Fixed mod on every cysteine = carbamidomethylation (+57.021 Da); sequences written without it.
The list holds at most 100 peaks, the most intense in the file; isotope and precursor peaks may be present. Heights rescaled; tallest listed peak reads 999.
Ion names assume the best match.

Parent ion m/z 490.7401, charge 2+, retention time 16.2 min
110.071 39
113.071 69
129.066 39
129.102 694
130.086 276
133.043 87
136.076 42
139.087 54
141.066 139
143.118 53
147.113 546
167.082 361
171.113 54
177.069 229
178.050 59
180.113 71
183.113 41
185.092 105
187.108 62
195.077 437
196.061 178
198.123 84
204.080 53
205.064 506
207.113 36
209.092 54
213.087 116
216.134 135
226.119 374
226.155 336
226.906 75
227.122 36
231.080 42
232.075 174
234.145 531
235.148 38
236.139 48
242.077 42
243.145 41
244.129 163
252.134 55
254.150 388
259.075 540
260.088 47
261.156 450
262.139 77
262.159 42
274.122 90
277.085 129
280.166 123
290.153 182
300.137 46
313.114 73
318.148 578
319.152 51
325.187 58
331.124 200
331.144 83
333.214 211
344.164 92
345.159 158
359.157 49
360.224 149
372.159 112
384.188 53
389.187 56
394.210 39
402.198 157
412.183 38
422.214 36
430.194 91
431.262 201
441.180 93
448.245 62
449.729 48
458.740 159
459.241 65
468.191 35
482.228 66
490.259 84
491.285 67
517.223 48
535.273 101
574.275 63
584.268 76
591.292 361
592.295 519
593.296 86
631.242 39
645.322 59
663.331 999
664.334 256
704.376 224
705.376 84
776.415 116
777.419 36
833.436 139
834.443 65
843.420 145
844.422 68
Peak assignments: y(1)-H2O at 129.102 | y(1)-NH3 at 130.086 | b(2)-CH4SO at 141.066 | y(1) at 147.113 | a(2) at 177.069 | b(2) at 205.064 | y(2)-H2O at 216.134 | y(2) at 234.145 | y(2) M+1 at 235.148 | int(GSD-H2O) at 242.077 | b(3)-CH4SO at 254.150 | int(GSD) at 260.088 | a(3) at 290.153 | b(3)-H2O at 300.137 | b(3) at 318.148 | b(3) M+1 at 319.152 | b(4)-CH4SO at 325.187 | int(AGSD) at 331.124 | y(3) at 333.214 | int(GSDV) at 359.157 | b(4) at 389.187 | y(4) at 448.245 | precursor-CH4SO^2 at 458.740 | precursor-CH4SO^2 M+1 at 459.241 | precursor-NH3^2 at 482.228 | y(5) at 535.273 | b(7)-CH4SO at 584.268 | y(6) at 592.295 | y(6) M+1 at 593.296 | y(7)-H2O at 645.322 | y(7) at 663.331 | y(7) M+1 at 664.334 | y(8) at 776.415 | y(8) M+1 at 777.419 | y(9) at 833.436 | y(9) M+1 at 834.443
Best hit: M(ox)GIAGSDVSK
Conf.: near certain, 99%
Other candidates: -
Formula: C39H69N11O16S
Error: +1.2 ppm
Matched intensity: 51%
Protein: Sodium/potassium-transporting ATPase subunit alpha (A4LAB2)
Residues: 739-748
Precursor neutral mass: 979.466 Da
Specificity: one end was not made by the enzyme
Order taken from the database: none

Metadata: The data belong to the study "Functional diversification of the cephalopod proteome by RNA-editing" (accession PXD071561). The biological material was derived from Doryteuthis pealeii. For digestion, trypsin was used. Precursors were fragmented using HCD; instrument: Orbitrap Exploris 480.